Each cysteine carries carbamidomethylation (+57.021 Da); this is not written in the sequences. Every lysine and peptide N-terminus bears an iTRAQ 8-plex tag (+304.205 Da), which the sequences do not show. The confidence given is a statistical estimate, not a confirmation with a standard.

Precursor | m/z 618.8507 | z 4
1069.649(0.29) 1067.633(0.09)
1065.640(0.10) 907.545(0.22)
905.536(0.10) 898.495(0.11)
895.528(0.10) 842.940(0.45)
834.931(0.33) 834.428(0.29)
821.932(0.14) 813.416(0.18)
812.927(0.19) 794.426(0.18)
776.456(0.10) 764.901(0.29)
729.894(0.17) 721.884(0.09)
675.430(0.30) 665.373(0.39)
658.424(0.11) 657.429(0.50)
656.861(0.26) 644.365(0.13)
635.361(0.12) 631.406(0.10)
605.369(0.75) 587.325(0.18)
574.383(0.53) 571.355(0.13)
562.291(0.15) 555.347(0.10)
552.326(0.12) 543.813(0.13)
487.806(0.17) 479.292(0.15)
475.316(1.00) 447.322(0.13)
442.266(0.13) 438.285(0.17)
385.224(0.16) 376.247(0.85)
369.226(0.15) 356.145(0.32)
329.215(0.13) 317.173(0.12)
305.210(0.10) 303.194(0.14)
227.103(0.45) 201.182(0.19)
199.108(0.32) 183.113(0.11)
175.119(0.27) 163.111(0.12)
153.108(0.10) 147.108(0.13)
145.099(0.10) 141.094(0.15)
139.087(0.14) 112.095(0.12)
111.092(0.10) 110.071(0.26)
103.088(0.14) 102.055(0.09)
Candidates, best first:
#1 AVVTLPEEPEEPVRPRPPR - 0.99
Mods: only the fixed ones
Molecular formula: C103[13C]7H182N31[15N]O32
Mass error: -2.7 ppm
Intensity explained: 56%
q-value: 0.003
Observed mass: 2471.374 Da
Specificity: one end was not made by the enzyme
Order taken from the database: P9-E10, P12-R16
Peak identities:
175.12	y1
369.23	y3
487.81	y8(2+)
552.33	y9(2+)
665.37	y11(2+)
729.89	y12(2+)
794.43	y13(2+)
842.94	y14(2+)
562.29	y14(3+)
376.25	b1
475.32	b2
574.38	b3
675.43	b4
479.29	y8-17(2+)
543.81	y9-17(2+)
656.86	y11-17(2+)
834.43	y14-17(2+)
657.43	b4-18
447.32	a2
199.11	int. PE-28
227.10	int. PE
356.15	int. PEE
102.06	imm(E)
305.21	whole tag
834.93	y14-17(2+) isotope

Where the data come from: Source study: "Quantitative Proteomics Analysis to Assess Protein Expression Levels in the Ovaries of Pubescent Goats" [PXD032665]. The material is from Capra hircus. The sample: strain: Anhui white goat; material: ovary; itraq mix: prepubertal and pubertal ovaries. Proteins were subjected to digestion with trypsin. Spectra were acquired on Q Exactive HF.